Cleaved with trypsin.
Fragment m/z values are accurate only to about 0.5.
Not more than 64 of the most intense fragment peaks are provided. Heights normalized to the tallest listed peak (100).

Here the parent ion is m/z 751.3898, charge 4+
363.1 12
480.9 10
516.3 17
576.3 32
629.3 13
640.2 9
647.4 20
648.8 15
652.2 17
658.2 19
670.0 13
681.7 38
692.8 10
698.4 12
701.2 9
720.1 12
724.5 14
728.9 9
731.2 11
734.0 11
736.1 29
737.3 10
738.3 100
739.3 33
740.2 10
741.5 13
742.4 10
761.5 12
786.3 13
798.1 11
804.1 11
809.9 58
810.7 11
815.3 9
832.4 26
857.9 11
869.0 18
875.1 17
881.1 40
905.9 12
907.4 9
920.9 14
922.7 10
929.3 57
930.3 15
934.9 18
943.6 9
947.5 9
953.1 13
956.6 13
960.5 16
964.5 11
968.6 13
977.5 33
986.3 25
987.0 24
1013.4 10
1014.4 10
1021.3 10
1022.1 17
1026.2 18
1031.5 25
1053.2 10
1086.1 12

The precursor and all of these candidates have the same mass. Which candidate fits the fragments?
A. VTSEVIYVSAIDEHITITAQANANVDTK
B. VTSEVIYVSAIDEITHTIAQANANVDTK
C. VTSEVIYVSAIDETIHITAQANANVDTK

Final answer: B, VTSEVIYVSAIDEITHTIAQANANVDTK. Counting the matched b and y ions gives 21 for A, 23 for B and 21 for C.

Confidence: high
Peak annotations: 363.1 -> y3, 516.3 -> b5, 576.3 -> y5, 629.3 -> b6 or y6-H2O, 647.4 -> y6, 761.5 -> y7, 832.4 -> y8, 960.5 -> y9, 977.5 -> y18^2+, 1022.1 -> b19^2+, 1031.5 -> y10, 1086.1 -> b20^2+